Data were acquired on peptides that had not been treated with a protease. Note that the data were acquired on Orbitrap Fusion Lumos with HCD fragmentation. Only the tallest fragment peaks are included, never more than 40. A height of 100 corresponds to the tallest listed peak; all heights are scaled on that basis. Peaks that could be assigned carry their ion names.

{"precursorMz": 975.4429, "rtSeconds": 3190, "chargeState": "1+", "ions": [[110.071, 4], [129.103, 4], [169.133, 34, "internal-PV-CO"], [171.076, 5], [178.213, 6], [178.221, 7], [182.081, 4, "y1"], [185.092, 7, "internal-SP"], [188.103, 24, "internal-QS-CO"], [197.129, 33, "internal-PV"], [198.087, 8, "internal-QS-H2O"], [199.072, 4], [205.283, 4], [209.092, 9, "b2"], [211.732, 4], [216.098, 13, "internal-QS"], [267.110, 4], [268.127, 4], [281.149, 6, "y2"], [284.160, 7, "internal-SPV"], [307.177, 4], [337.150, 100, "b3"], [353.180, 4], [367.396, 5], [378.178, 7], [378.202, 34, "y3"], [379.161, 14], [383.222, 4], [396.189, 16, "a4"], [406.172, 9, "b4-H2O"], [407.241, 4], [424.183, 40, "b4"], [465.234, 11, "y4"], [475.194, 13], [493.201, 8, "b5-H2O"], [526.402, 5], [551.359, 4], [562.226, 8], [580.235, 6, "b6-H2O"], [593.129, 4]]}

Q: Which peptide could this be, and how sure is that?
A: (pyro)-QPQSSSPVY (confidence 0.99)